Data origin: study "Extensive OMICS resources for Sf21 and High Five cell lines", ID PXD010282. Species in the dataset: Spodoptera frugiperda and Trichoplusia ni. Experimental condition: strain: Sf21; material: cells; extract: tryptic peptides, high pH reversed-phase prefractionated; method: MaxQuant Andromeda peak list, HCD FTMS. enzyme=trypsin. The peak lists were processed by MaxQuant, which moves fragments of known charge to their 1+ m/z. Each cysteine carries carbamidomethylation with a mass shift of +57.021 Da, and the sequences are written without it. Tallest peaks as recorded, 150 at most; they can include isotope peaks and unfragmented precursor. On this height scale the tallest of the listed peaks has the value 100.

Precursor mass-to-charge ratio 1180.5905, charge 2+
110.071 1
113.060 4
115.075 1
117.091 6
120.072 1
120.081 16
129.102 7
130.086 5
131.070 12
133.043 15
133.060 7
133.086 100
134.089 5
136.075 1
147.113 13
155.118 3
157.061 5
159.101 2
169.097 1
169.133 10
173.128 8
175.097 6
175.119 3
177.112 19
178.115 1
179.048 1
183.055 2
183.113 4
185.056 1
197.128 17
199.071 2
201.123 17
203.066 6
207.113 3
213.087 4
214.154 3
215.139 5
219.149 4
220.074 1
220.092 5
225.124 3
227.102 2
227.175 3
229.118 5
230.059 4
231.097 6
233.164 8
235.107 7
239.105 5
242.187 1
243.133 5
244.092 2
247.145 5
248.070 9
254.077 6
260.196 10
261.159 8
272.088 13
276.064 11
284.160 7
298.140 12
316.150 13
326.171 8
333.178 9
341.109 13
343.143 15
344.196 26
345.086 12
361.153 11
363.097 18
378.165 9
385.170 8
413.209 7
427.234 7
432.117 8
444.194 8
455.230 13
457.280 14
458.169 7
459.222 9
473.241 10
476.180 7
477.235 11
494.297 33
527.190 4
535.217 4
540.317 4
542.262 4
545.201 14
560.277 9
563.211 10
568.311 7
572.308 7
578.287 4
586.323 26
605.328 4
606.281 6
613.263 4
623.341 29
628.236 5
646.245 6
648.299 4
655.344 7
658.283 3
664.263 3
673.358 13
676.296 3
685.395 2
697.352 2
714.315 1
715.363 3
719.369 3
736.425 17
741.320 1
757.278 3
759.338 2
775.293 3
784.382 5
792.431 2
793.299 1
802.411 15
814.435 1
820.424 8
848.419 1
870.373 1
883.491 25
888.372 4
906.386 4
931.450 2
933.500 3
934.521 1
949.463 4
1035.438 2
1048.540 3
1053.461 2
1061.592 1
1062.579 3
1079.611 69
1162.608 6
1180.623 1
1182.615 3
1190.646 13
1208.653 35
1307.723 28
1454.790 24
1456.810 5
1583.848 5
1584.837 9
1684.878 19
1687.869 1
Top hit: LSDCSLTEFVEPVFIESFIK, probability 0.99
Elemental formula: C109H166N22O34S; Theoretical neutral mass: 2359.1658 Da; Mass error: +0.3 ppm; Share of listed intensity explained: 52%; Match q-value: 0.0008; Measured neutral mass: 2359.166 Da; Order not fixed by the main ion series: L1-S2, T7-E8, P12-V13, S17-F18
Identified fragments: 120.081: Imm-F, 129.102: y1-H2O, 130.086: y1-NH3, 133.043: Imm-C(cam), 147.113: y1, 173.128: a2, 183.113: b2-H2O, 201.123: b2, 242.187: y2-H2O, 260.196: y2, 298.140: b3-H2O, 316.150: b3, 326.171: VEP internal, 343.143: CSL-H2O internal, 344.196: PVF internal, 345.086: SDC-H2O internal, 361.153: CSL internal, 363.097: SDC internal, 378.165: TEF internal, 457.280: PVFI internal, 458.169: b4-H2O, 473.241: FVEP internal, 476.180: b4, 477.235: TEFV internal, 494.297: y4, 535.217: a5, 545.201: b5-H2O, 563.211: b5, 586.323: PVFIE internal, 605.328: y5-H2O, 623.341: y5, 648.299: a6, 658.283: b6-H2O, 673.358: PVFIES internal, 676.296: b6, 736.425: y6, 759.338: b7-H2O, 883.491: y7, 888.372: b8-H2O, 906.386: b8, 1035.438: b9-H2O, 1053.461: b9, 1061.592: y9-H2O, 1062.579: y9-NH3, 1079.611: y9, 1190.646: y10-H2O, 1208.653: y10, 1307.723: y11, 1454.790: y12, 1684.878: y14